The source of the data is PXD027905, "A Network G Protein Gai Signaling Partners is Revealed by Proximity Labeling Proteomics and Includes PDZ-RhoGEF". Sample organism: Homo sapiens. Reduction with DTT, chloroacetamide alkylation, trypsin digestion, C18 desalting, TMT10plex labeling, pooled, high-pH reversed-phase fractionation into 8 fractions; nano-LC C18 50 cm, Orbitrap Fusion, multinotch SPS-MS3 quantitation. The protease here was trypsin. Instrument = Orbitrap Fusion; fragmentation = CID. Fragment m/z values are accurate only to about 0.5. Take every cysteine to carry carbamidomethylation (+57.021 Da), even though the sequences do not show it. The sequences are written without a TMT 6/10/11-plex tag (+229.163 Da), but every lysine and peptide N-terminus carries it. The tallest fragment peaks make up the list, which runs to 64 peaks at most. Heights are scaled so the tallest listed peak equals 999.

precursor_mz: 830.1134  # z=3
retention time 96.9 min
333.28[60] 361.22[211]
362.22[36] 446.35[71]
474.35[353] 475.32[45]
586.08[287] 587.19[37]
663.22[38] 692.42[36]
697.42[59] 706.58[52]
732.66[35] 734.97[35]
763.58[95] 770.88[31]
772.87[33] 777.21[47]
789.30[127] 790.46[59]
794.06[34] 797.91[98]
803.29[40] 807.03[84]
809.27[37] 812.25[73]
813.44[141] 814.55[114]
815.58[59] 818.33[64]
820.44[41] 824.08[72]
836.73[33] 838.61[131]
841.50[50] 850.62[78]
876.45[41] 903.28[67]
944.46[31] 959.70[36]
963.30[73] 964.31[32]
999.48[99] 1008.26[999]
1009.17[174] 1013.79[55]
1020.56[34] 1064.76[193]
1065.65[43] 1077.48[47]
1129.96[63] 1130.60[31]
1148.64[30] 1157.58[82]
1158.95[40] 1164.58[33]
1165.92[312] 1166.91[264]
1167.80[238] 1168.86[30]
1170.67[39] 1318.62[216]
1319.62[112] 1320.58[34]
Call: MIPLEKPGSGGSSPGATSGSGR [secure]
Mods: only the fixed ones
Formula: C99[13C]8H180N28[15N]2O35S
Share of listed intensity explained: 61%
Bonds covered: 14 of 21
Protein: Serine/threonine-protein kinase 17A (STK17A, Q9UEE5)
Neutral mass: 2487.318 Da
Stretches of unproven order: L4-E5, P7-G8, G15-T17, S18-G21
Fragment matches:
mz,ion
1008.26,y20²⁺
474.35,b2
586.08,b6²⁺
1318.62,y16
361.22,b1
1064.76,y21²⁺
813.44,b5
838.61,y17²⁺
789.30,y9
1319.62,y16 13C
999.48,y20-NH3²⁺ or y20-H2O²⁺
797.91,b12-H2O²⁺
763.58,b11²⁺
807.03,b12²⁺
1157.58,b21²⁺
850.62,b13²⁺
333.28,a1
790.46,y9 13C
1013.79,b17²⁺
1077.48,y13
475.32,b2 13C
876.45,y10
1170.67,b6
959.70,y19²⁺
362.22,b1 13C
692.42,y8
734.97,b10²⁺
1020.56,y12
1164.58,y14